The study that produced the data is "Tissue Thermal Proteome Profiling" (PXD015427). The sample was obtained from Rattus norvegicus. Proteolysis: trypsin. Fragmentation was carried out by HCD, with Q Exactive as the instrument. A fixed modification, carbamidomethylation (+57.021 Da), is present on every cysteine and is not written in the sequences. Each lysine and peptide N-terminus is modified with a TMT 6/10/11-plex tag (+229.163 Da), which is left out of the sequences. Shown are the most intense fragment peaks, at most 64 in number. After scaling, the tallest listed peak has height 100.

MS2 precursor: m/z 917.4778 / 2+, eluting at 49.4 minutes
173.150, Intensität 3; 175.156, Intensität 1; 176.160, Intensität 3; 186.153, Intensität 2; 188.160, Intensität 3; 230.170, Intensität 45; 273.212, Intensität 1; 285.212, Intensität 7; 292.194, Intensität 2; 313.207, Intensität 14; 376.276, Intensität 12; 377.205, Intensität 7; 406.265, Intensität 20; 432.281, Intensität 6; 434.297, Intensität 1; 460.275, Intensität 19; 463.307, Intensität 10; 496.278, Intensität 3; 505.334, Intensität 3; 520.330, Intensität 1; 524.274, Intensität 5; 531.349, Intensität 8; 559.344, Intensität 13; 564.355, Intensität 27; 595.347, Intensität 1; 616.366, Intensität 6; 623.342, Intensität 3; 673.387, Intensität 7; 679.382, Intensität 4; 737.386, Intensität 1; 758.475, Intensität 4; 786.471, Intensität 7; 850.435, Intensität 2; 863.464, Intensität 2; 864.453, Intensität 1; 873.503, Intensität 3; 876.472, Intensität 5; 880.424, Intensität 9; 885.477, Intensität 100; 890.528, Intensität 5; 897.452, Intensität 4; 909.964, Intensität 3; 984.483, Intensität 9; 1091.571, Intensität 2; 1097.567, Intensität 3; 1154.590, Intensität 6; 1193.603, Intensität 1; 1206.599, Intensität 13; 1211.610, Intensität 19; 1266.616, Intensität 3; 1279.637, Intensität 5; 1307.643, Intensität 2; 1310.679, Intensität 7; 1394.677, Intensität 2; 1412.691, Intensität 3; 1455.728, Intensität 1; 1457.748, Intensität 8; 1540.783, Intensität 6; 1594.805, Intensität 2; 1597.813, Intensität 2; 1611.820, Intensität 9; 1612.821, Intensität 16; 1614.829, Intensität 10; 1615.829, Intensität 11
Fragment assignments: 230.170 intact tag; 376.276 y1+; 377.205 b1+; 460.275 b2-CH4SO+; 463.307 y2+; 496.278 a2+; 524.274 b2+; 559.344 b3-CH4SO+; 564.355 y3+; 595.347 a3+; 616.366 b4-CH4SO+; 623.342 b3+; 673.387 b5-CH4SO+; 679.382 y4+; 737.386 b5+; 786.471 b6-CH4SO+; 873.503 b7-CH4SO+; 880.424 y5-NH3+; 885.477 precursor-CH4SO++; 897.452 y5+; 984.483 y6+; 1091.571 b8-CH4SO+; 1097.567 y7+; 1154.590 y8+; 1193.603 y9-H2O+; 1206.599 b9-CH4SO+; 1211.610 y9+; 1307.643 b10-CH4SO+; 1310.679 y10+; 1394.677 b11-CH4SO+; 1457.748 y11+
Possible identities:
- M[Oxidation]FVGGLSW[Dioxidation]DTSK: 90%
Molecular formula: C76[13C]8H130N16[15N]2O25S
Calculated mass: 1832.9384 Da
Mass error: +1.4 ppm
Matched intensity: 68%
Neutral mass: 1832.941 Da